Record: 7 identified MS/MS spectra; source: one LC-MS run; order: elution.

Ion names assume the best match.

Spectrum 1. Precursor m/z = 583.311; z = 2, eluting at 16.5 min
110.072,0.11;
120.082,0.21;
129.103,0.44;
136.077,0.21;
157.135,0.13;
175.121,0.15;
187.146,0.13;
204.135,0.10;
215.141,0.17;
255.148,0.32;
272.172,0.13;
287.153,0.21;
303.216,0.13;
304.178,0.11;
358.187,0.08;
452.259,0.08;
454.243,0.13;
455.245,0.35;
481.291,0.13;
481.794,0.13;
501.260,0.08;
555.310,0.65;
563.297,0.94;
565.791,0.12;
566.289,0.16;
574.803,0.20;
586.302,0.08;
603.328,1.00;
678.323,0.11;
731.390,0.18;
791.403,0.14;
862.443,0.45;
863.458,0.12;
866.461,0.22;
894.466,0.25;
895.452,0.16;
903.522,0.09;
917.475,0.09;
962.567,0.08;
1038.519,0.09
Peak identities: [(120.082, "Imm-F"), (136.077, "Imm-Y"), (175.121, "y1"), (255.148, "y2-NH3"), (272.172, "y2"), (287.153, "b2-NH3"), (304.178, "b2"), (358.187, "b3-NH3"), (501.260, "y8-NH3^2"), (563.297, "y4"), (574.803, "precursor-NH3^2"), (586.302, "b5-NH3"), (603.328, "b5"), (678.323, "y5"), (731.390, "b6"), (791.403, "y6"), (862.443, "y7"), (866.461, "a7"), (894.466, "b7")]
Assignment: FRALDQYPR 99%
Modifications: none
Formula: C53H80N16O14
Monoisotopic mass: 1164.6040 Da
Order not fixed by the main ion series: F1-R2

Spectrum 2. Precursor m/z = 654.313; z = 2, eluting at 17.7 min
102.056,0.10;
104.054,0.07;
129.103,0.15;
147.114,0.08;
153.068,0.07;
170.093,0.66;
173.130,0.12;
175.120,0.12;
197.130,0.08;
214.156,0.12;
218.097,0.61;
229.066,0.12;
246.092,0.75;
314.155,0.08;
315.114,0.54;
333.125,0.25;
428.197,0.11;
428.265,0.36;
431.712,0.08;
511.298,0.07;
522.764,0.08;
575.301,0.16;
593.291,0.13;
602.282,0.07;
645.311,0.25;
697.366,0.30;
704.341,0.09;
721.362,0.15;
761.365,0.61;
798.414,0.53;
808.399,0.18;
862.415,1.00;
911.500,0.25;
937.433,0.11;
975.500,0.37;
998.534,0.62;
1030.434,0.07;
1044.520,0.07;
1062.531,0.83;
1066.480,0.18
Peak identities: [(102.056, "Imm-E"), (104.054, "Imm-M"), (175.120, "y1"), (218.097, "a2"), (229.066, "b2-NH3"), (246.092, "b2"), (315.114, "b3-H2O"), (333.125, "b3"), (428.197, "b4-H2O"), (428.265, "y4"), (431.712, "y8^2"), (511.298, "y5-CH4SO"), (522.764, "y10-H2O^2"), (575.301, "y5"), (645.311, "precursor-H2O^2"), (697.366, "y7-CH4SO"), (704.341, "y6"), (761.365, "y7"), (798.414, "y8-CH4SO"), (862.415, "y8"), (911.500, "y9-CH4SO"), (975.500, "y9"), (998.534, "y10-CH4SO"), (1044.520, "y10-H2O"), (1062.531, "y10")]
Assignment: NMSLTGEM(ox)PGVR 99%
Modifications: oxidation on M8
Formula: C52H90N16O19S2
Monoisotopic mass: 1306.6010 Da
Order not fixed by the main ion series: N1-M2, P9-V11

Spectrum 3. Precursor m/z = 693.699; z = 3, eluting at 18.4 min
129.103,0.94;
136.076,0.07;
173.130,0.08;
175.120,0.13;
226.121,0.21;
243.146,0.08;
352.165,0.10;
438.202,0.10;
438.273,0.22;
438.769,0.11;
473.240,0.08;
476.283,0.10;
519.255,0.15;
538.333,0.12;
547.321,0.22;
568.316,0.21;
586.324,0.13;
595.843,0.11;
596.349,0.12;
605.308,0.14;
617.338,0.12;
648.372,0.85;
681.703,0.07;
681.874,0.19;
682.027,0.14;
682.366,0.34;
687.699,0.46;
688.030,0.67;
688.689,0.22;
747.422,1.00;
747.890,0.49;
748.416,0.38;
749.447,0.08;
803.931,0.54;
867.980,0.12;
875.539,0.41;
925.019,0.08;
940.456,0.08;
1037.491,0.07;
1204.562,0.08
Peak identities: [(175.120, "y1"), (243.146, "internal NK"), (438.273, "y8^2"), (473.240, "b4"), (476.283, "y4"), (538.333, "y10^2"), (547.321, "y5"), (568.316, "b5-H2O"), (586.324, "b5"), (595.843, "y11^2"), (596.349, "y11^2 13C"), (648.372, "y6"), (681.874, "y13^2"), (687.699, "precursor-H2O^3"), (688.030, "precursor-NH3^3"), (803.931, "y15^2"), (867.980, "y16^2"), (875.539, "y8"), (1204.562, "b11")]
Assignment: ETNKIMGDDSIKVTATTVR 99%
Modifications: none
Formula: C86H151N25O32S
Monoisotopic mass: 2078.0678 Da
Order not fixed by the main ion series: E1-N3, G7-D8, S10-I11, K12-V13, T16-V18

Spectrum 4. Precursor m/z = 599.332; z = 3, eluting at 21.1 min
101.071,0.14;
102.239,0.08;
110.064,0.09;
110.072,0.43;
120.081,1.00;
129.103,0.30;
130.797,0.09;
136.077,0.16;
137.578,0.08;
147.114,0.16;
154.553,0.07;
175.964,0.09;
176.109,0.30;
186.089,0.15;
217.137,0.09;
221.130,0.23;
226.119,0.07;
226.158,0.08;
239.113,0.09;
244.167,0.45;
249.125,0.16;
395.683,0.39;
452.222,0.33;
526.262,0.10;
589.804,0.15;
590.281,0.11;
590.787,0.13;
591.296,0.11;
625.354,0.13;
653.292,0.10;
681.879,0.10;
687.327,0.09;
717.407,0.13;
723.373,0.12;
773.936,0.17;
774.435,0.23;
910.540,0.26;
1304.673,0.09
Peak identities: [(101.071, "Imm-Q"), (110.072, "Imm-H"), (120.081, "Imm-F"), (129.103, "y1-H2O"), (147.114, "y1"), (186.089, "internal NA"), (221.130, "a2"), (226.158, "y2-H2O"), (239.113, "internal TH"), (244.167, "y2"), (249.125, "b2"), (625.354, "y12^2"), (717.407, "y14^2"), (774.435, "y15^2"), (910.540, "y9")]
Assignment: FTNALTTHPVTGQALPK 90%
Modifications: none
Formula: C81H130N22O24
Monoisotopic mass: 1794.9628 Da
Order not fixed by the main ion series: F1-T2, A4-L5, T6-H8, P9-L15

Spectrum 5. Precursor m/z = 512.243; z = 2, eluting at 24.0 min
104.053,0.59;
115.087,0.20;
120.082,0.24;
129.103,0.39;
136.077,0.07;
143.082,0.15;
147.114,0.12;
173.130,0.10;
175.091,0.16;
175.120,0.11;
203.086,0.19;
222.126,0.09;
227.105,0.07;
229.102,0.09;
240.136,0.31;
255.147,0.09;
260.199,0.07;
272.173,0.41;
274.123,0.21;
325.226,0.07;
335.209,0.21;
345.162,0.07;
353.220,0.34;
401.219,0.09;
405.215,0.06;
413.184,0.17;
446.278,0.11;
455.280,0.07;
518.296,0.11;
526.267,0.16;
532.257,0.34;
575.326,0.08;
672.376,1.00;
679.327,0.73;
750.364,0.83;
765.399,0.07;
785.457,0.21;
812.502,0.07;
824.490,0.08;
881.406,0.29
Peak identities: [(104.053, "Imm-M"), (115.087, "a2"), (120.082, "Imm-F"), (143.082, "b2"), (175.091, "internal AM-CO"), (175.120, "y1"), (203.086, "internal AM"), (227.105, "internal EP"), (255.147, "y2-NH3"), (272.173, "y2"), (274.123, "b3"), (345.162, "b4"), (401.219, "y3"), (532.257, "y4"), (679.327, "y5"), (750.364, "y6"), (881.406, "y7")]
Assignment: AAMAFMEPR 99%
Modifications: none
Formula: C44H70N12O12S2
Monoisotopic mass: 1022.4678 Da
Order not fixed by the main ion series: none

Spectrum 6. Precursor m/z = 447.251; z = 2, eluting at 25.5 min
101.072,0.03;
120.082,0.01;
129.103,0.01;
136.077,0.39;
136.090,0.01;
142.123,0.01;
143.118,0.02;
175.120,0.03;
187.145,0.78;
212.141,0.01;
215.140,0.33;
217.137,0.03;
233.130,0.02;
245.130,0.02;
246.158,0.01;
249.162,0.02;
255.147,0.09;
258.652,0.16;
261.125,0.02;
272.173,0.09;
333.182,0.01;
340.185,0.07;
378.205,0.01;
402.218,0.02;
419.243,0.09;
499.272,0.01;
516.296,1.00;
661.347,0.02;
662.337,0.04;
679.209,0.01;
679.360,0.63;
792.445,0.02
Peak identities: [(120.082, "Imm-F"), (136.077, "Imm-Y"), (175.120, "y1"), (187.145, "a2"), (215.140, "b2"), (217.137, "internal PF-CO"), (233.130, "internal YP-CO"), (245.130, "internal PF"), (255.147, "y2-NH3"), (258.652, "y4^2"), (261.125, "internal YP"), (272.173, "y2"), (340.185, "y5^2"), (378.205, "b3"), (402.218, "y3-NH3"), (419.243, "y3"), (499.272, "y4-NH3"), (516.296, "y4"), (662.337, "y5-NH3"), (679.360, "y5"), (792.445, "y6")]
Assignment: TLYPFPR 99%
Modifications: none
Formula: C44H64N10O10
Monoisotopic mass: 892.4807 Da
Order not fixed by the main ion series: none

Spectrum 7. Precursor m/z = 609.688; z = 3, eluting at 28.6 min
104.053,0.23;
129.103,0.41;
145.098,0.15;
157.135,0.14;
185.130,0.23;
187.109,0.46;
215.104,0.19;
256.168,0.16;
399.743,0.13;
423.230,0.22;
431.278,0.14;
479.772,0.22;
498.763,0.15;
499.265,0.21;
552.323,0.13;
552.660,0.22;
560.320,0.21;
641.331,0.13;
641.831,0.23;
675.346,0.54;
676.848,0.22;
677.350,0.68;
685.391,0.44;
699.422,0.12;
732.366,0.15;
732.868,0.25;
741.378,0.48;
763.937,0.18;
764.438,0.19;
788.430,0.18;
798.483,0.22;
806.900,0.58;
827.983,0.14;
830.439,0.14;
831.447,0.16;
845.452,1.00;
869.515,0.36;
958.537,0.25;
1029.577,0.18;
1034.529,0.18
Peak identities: [(129.103, "y1-H2O"), (145.098, "a2"), (157.135, "internal AI-CO"), (185.130, "internal AI"), (256.168, "internal AIA"), (399.743, "b8^2"), (423.230, "y8^2"), (431.278, "y4"), (479.772, "y9^2"), (552.323, "y16^3"), (552.660, "y16^3 13C"), (560.320, "y5"), (675.346, "y6"), (685.391, "b7"), (699.422, "y14^2"), (763.937, "y15^2"), (764.438, "y15^2 13C"), (788.430, "y7"), (798.483, "b8"), (827.983, "y16^2"), (845.452, "y8"), (869.515, "b9"), (958.537, "y9"), (1029.577, "y10")]
Assignment: TAKEAIALALGLDEAGRK 99%
Modifications: none
Formula: C79H139N23O26
Monoisotopic mass: 1826.0262 Da
Order not fixed by the main ion series: T1-A2, A5-A7, A15-K18

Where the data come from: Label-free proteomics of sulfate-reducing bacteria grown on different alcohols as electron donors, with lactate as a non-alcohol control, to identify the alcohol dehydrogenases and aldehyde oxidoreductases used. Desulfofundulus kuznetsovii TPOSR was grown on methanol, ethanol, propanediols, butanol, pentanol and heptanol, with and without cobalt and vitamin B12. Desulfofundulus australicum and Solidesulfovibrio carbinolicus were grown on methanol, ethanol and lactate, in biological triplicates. Sample conditions: material: cells; genotype: wild type; treatment: electron donor: ethanol; dose: 20 mM; medium: sulfate basal medium with cobalt and vitamin B12; time: mid-exponential phase. Peptides were generated by digestion with trypsin. Data were collected with HCD fragmentation on Orbitrap Exploris 480.